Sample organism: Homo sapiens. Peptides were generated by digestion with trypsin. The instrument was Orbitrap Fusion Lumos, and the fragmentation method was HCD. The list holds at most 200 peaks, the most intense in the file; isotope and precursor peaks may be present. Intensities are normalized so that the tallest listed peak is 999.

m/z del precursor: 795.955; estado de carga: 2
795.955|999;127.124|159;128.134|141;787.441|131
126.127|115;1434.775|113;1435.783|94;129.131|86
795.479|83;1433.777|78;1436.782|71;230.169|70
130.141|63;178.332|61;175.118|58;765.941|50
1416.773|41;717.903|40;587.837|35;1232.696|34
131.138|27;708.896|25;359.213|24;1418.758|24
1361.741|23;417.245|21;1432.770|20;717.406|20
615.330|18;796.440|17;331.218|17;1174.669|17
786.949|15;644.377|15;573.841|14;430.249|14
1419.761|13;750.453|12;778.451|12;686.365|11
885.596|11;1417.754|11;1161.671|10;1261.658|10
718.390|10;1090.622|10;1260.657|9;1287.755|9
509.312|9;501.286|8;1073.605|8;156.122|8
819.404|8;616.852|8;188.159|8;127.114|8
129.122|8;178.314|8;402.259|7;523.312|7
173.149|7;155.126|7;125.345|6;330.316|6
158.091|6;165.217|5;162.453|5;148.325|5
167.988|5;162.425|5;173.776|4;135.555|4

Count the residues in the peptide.
A total of 10 residues.

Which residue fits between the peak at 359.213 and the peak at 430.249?
Gap: 71.036 | Match: alanine (A) | Residue mass: 71.037

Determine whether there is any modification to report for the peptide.
Yes, this peptide carries a TMT 6/10/11-plex tag on the N-terminus and a TMT 6/10/11-plex tag on K7.

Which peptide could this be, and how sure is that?
(tmt)-EAANAMK(tmt)LER
Confidence in the match: 99%

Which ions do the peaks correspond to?
175.118,y1
417.245,y3
1090.622,y7
1161.671,y8
1232.696,y9
616.852,y9^2
359.213,b1
430.249,b2
501.286,b3
615.330,b4
686.365,b5
1174.669,b7
587.837,b7^2
1287.755,b8
644.377,b8^2
1416.773,b9
708.896,b9^2
158.091,y1-NH3
1073.605,y7-NH3
331.218,a1
402.259,a2
786.949,precursor-H2O^2
787.441,precursor-NH3^2
795.955,precursor^2
230.169,whole tag
126.127,reporter ion
127.124,reporter ion
128.134,reporter ion
129.131,reporter ion
130.141,reporter ion
131.138,reporter ion

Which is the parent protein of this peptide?
Long-chain-fatty-acid--CoA ligase 4 (ACSL4, O60488), residues 655 to 664.

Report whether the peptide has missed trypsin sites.
1 missed, following K7.